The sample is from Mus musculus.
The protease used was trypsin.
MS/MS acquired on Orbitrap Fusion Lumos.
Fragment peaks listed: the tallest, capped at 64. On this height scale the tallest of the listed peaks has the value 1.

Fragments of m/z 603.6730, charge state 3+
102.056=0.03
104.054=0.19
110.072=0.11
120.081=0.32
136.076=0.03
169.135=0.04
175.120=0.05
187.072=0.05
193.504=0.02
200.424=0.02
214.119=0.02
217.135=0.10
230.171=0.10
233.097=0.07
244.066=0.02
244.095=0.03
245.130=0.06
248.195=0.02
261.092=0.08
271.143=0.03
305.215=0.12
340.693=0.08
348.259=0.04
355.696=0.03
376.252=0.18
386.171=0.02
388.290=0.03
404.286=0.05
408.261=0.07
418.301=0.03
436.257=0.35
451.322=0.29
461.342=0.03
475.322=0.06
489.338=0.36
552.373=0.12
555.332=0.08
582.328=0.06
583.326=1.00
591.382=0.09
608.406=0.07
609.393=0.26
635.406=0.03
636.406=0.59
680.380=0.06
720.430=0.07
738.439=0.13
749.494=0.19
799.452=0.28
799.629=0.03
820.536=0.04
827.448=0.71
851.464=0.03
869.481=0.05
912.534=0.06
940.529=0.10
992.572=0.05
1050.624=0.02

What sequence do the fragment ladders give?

Given a precursor m/z of 603.6730 and a charge of 3+, the neutral mass equals 1807.997 Da.

The y ions, taken from the C-terminus, build up from water plus a proton (19.018):
y1 451.322: +432.304 = K(+304.21)
y2 552.373: +101.051 = T
y3 609.393: +57.020 = G
y4 738.439: +129.046 = E
y5 869.481: +131.042 = M
Last y ion to whole peptide (MH+): 939.52 = an unassigned stretch

We read the b series from the N-terminus, starting from a proton (1.007):
b1 436.257: +435.250 = M with the terminal +304.21
b2 583.326: +147.069 = F
b3 680.380: +97.054 = P
b4 827.448: +147.068 = F
b5 940.529: +113.081 = L/I

(tmtpro)-MFPFIMEGTK(tmtpro), calculated mass 1807.986 Da, is the peptide that was matched. Note that the steps do not separate L from I.

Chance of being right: 99%
Explained peaks: [(102.056, "imm(E)"), (104.054, "imm(M)"), (120.081, "imm(F)"), (187.072, "EG internal"), (217.135, "FP-CO internal"), (233.097, "ME-CO internal"), (245.130, "FP internal"), (261.092, "ME internal"), (305.215, "tag ion"), (408.261, "a1"), (436.257, "b1"), (451.322, "y1"), (552.373, "y2"), (555.332, "a2"), (583.326, "b2"), (591.382, "y3-H2O"), (609.393, "y3"), (680.380, "b3"), (720.430, "y4-H2O"), (738.439, "y4"), (799.452, "a4"), (827.448, "b4"), (851.464, "y5-H2O"), (869.481, "y5"), (912.534, "a5"), (940.529, "b5")]